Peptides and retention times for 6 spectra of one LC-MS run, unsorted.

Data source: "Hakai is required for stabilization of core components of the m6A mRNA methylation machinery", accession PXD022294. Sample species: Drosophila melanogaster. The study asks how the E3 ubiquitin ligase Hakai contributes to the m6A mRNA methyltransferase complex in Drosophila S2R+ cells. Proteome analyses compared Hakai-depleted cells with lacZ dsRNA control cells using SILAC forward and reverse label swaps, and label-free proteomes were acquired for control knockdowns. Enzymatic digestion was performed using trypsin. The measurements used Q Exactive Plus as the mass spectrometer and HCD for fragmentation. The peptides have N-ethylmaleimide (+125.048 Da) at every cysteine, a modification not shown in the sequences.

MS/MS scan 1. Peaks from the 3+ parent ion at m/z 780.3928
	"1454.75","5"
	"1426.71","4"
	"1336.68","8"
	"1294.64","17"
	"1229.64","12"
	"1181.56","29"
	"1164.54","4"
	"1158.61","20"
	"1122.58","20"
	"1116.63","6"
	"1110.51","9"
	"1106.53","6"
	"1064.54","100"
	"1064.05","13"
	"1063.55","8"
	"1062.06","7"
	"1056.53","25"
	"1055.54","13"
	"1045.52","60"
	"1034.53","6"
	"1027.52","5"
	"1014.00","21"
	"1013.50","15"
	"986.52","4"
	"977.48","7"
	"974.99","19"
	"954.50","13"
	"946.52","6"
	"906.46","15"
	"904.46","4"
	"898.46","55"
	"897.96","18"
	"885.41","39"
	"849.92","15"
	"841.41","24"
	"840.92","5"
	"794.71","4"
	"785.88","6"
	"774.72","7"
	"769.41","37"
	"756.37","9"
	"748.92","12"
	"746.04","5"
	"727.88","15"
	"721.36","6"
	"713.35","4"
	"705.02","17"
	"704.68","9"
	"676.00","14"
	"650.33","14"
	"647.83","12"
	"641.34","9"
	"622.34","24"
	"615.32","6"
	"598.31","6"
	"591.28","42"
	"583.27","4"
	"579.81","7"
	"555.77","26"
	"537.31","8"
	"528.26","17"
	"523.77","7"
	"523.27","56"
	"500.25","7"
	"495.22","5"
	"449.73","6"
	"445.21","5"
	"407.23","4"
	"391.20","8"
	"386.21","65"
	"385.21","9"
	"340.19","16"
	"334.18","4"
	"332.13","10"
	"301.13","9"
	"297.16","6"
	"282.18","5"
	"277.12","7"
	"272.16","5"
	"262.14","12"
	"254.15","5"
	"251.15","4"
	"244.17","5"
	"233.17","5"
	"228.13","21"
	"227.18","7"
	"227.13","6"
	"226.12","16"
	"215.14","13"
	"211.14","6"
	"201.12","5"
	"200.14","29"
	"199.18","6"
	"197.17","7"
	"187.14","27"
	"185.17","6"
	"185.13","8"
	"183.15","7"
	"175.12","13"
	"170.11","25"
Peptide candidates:
#1 NIYHIDEPQALFEFVHPNR (99%)
Fragment annotation:
y1: 175.12
y3: 386.21
y4: 523.27
y4++: 262.14
y5: 622.34
y6: 769.41
y6++: 385.21
y7: 898.46
y7++: 449.73
y8: 1045.52
y9: 1158.61
y9++: 579.81
y10: 1229.64
y10++: 615.32
y12: 1454.75
y12++: 727.88
y14++: 849.92
y15++: 906.46
y16++: 974.99
y16+++: 650.33
y17++: 1056.53
y17+++: 704.68
b2: 228.13
b3: 391.20
b4: 528.26
b5: 641.34
b6: 756.37
b7: 885.41
b9++: 555.77
b10: 1181.56
b10++: 591.28
b11: 1294.64
b11++: 647.83
b12++: 721.36
b13++: 785.88
b16++: 977.48
y8-H2O: 1027.52
y14-H2O++: 840.92
b10-NH3: 1164.54
a2: 200.14
prec-NH3+++: 774.72
internal AL: 185.13
internal PQ: 226.12
internal HI: 251.15
internal FE: 277.12
internal PQA: 297.16
internal YH: 301.13
internal HIDE: 495.22
y17+++ M+1: 705.02
Recorded at 130.1 min

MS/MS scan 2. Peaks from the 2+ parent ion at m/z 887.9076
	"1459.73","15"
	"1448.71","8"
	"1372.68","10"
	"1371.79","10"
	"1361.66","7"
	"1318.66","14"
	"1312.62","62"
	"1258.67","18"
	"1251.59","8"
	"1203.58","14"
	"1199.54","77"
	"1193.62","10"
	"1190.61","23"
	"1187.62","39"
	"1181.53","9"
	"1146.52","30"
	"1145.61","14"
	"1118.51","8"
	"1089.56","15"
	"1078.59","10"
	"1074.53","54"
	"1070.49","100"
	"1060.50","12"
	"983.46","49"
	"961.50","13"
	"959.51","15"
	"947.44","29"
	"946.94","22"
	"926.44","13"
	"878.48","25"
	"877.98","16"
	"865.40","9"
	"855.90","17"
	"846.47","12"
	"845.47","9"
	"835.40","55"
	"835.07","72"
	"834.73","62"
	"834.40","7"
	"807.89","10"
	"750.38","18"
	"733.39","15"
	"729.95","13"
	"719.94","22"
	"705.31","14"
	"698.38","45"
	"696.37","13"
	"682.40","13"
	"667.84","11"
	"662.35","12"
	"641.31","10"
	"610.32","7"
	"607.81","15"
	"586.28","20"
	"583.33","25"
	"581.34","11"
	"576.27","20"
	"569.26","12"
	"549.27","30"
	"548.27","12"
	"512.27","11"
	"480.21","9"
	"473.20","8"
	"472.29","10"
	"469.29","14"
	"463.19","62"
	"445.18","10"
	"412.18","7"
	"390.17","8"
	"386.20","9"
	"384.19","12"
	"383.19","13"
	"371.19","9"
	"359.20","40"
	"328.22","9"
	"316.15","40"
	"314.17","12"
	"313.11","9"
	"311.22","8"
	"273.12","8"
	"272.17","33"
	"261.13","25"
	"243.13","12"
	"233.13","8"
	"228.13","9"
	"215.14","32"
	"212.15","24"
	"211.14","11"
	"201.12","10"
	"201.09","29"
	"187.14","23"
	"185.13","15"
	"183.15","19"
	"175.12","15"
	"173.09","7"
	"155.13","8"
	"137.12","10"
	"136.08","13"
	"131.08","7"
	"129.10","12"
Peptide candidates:
#1 SDLM(+15.99)LESGCPELSPR (99%)
Fragment annotation:
y1: 175.12
y2: 272.17
y3: 359.20
y4: 472.29
y6: 698.38
y7: 926.44
y8: 983.46
y9: 1070.49
y10: 1199.54
y11: 1312.62
b3: 316.15
b4: 463.19
b5: 576.27
b6: 705.31
y10-H2O: 1181.53
b4-H2O: 445.18
b5-CH4SO: 512.27
b6-CH4SO: 641.31
a5: 548.27
prec-CH4SO++: 855.90
internal M(+15.99)LE: 390.17
Probably mixed in: LVRPDDTLIELYGNR, charge 2, m/z 887.48; its peaks: b5 581.34, b6 696.37, y9 1078.59, y10 1193.62
Recorded at 105.2 min

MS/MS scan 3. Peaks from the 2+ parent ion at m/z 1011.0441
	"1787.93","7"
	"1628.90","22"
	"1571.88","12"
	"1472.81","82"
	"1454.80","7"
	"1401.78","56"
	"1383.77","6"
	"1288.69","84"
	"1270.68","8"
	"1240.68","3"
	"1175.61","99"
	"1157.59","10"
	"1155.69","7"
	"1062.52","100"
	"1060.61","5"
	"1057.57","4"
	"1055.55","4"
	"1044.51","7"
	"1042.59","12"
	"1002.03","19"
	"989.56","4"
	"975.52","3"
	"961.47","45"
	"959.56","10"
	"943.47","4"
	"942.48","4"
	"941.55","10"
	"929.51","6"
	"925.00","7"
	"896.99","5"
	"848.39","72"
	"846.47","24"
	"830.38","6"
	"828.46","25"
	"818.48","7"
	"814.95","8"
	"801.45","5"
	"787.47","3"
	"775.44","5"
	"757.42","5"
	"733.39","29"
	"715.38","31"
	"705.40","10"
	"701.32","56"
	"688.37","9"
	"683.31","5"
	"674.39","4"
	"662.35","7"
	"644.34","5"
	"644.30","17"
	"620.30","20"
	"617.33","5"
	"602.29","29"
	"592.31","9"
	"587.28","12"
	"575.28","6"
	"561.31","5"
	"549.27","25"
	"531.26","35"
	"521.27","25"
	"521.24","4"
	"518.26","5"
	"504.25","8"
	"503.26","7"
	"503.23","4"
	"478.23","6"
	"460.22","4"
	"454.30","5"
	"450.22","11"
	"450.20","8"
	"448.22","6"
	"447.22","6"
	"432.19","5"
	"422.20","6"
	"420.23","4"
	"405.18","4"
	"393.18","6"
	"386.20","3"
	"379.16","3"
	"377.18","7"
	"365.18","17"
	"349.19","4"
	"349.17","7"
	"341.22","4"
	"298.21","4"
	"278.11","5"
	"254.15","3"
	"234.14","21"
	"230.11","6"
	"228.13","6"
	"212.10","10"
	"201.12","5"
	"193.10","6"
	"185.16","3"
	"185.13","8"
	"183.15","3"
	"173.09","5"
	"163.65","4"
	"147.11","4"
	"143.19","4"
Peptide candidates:
#1 ATGYGVALLLTLFGGHTDSK (99%)
Fragment annotation:
y1: 147.11
y2: 234.14
y3: 349.17
y4: 450.22
y5: 587.28
y6: 644.30
y7: 701.32
y8: 848.39
y9: 961.47
y10: 1062.52
y11: 1175.61
y12: 1288.69
y13: 1401.78
y14: 1472.81
y16: 1628.90
y16++: 814.95
y18++: 925.00
y19++: 975.52
b2: 173.09
b3: 230.11
b4: 393.18
b5: 450.20
b6: 549.27
b7: 620.30
b8: 733.39
b9: 846.47
b10: 959.56
b11: 1060.61
b18: 1787.93
y7-H2O: 683.31
y8-H2O: 830.38
y9-H2O: 943.47
y10-H2O: 1044.51
y11-H2O: 1157.59
y12-H2O: 1270.68
y13-H2O: 1383.77
y14-H2O: 1454.80
b3-H2O: 212.10
b5-H2O: 432.19
b6-H2O: 531.26
b7-H2O: 602.29
b8-H2O: 715.38
b9-H2O: 828.46
b10-H2O: 941.55
b11-H2O: 1042.59
a4: 365.18
a5: 422.20
a6: 521.27
a7: 592.31
a8: 705.40
a9: 818.48
prec-H2O++: 1002.03
internal AL: 185.13
internal GVA: 228.13
internal GYG: 278.11
internal ALL: 298.21
internal GVAL: 341.22
internal GYGV: 377.18
internal TGYG: 379.16
Recorded at 153.1 min

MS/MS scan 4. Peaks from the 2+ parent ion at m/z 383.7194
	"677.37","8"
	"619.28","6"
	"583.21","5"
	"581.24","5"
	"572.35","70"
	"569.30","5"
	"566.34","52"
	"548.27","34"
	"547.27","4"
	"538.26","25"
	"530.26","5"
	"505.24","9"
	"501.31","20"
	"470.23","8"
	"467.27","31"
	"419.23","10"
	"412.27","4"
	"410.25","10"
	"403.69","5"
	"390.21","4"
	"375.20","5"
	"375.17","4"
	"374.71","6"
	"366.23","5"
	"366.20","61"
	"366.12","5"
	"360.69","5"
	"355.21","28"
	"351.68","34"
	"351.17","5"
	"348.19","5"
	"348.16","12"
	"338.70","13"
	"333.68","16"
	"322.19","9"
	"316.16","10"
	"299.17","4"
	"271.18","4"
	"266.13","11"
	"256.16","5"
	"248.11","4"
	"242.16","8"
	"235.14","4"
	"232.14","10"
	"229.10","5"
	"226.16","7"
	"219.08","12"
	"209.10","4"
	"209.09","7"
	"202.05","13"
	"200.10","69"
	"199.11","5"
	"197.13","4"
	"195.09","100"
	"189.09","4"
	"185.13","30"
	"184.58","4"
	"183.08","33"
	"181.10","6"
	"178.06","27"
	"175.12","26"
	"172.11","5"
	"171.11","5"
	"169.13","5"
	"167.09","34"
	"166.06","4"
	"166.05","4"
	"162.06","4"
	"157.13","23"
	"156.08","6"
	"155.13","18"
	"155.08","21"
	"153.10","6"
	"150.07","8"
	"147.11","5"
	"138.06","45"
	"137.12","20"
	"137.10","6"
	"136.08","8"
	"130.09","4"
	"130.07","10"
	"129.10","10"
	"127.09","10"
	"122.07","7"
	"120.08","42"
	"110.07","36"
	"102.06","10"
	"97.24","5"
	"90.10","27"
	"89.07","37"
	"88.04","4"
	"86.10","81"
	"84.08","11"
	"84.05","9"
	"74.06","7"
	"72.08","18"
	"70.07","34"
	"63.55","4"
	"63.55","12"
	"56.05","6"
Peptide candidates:
#1 GHANVLR (95%)
Fragment annotation:
y1: 175.12
y4: 501.31
y5: 572.35
y6++: 355.21
b2: 195.09
b3: 266.13
y2-NH3: 271.18
b3-H2O: 248.11
a2: 167.09
prec-NH3++: 375.20
imm V: 72.08
imm L/I: 86.10
imm H: 110.07
Recorded at 11.0 min

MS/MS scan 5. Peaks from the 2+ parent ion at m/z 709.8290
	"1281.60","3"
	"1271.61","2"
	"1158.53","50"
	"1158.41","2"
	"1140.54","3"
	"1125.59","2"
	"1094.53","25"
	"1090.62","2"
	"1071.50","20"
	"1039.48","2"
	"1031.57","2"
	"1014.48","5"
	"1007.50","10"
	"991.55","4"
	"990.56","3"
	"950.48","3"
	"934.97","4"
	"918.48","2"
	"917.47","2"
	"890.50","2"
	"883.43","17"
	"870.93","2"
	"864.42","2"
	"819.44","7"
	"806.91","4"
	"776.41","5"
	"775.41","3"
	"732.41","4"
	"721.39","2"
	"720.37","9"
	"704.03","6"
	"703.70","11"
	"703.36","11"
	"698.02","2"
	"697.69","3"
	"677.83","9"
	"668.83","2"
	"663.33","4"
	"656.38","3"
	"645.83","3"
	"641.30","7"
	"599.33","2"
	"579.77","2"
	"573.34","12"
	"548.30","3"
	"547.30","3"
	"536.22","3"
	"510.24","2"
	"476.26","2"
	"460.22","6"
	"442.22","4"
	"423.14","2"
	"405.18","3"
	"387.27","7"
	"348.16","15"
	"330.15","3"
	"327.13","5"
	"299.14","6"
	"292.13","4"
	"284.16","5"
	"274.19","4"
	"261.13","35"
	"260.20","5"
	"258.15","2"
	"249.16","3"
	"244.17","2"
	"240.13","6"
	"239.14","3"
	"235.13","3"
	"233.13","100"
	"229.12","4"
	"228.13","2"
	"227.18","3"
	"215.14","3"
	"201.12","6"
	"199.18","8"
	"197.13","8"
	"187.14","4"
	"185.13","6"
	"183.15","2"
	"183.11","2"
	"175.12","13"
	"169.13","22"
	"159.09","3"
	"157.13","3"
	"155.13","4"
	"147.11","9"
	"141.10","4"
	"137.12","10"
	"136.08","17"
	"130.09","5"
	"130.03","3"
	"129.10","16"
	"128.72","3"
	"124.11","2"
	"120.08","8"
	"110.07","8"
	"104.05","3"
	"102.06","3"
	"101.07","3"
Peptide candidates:
#1 M(+15.99)ISGMYM(+15.99)GELVR (99%)
Fragment annotation:
y1: 175.12
y2: 274.19
y3: 387.27
y5: 573.34
y6: 720.37
y7: 883.43
y7++: 442.22
y8: 1014.48
y9: 1071.50
y10: 1158.53
y10++: 579.77
y11: 1271.61
b2: 261.13
b3: 348.16
b4: 405.18
b5: 536.22
y6-CH4SO: 656.38
y7-CH4SO: 819.44
y8-CH4SO: 950.48
y9-CH4SO: 1007.50
y10-CH4SO: 1094.53
b2-CH4SO: 197.13
b3-CH4SO: 284.16
b3-H2O: 330.15
a2: 233.13
prec-CH4SO++: 677.83
internal IS-H2O: 183.11
internal IS: 201.12
internal ISG-H2O: 240.13
internal ISG: 258.15
imm E: 102.06
imm M: 104.05
imm Y: 136.08
Recorded at 75.7 min

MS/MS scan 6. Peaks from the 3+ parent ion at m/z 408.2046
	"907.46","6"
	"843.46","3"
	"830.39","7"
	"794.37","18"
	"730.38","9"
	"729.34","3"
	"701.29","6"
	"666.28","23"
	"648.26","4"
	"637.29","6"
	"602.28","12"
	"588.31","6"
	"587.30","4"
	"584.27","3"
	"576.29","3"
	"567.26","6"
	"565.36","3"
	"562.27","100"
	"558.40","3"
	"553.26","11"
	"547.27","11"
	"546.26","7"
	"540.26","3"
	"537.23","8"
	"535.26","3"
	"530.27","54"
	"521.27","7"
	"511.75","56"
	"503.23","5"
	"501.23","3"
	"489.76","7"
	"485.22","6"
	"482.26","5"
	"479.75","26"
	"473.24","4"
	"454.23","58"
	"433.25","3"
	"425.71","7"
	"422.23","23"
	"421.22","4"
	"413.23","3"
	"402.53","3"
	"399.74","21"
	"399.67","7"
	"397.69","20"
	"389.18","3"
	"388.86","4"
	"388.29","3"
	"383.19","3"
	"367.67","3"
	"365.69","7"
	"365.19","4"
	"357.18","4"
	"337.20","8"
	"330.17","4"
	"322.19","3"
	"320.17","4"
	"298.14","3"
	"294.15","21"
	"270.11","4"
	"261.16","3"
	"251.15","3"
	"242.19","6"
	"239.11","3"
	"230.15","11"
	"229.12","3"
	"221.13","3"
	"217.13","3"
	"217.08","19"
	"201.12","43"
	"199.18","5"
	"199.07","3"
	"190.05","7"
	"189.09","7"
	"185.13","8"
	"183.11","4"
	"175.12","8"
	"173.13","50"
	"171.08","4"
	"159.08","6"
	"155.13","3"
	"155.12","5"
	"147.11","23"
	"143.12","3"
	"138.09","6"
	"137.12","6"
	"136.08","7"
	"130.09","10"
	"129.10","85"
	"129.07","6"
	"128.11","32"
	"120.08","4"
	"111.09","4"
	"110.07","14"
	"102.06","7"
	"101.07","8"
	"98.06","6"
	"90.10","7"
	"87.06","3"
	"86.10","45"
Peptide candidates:
#1 VTDLKENEM(+15.99)K (99%)
Fragment annotation:
y1: 147.11
y2: 294.15
y4: 537.23
y5: 666.28
y6: 794.37
y6++: 397.69
y7: 907.46
y7++: 454.23
y8++: 511.75
y9++: 562.27
b2: 201.12
y1-H2O: 129.10
y1-NH3: 130.09
y2-CH4SO: 230.15
y4-CH4SO: 473.24
y5-CH4SO: 602.28
y5-H2O: 648.26
y6-CH4SO: 730.38
y6-CH4SO++: 365.69
y6-NH3++: 389.18
y7-CH4SO: 843.46
y7-CH4SO++: 422.23
y8-CH4SO++: 479.75
y8-NH3++: 503.23
y9-CH4SO++: 530.27
y9-H2O++: 553.26
b2-H2O: 183.11
b3-H2O: 298.14
a2: 173.13
internal TD-CO: 189.09
internal TD-H2O: 199.07
internal TD: 217.08
internal DL: 229.12
internal LK: 242.19
internal TDL: 330.17
internal KENE: 501.23
imm L/I: 86.10
imm N: 87.06
imm E: 102.06
Recorded at 13.9 min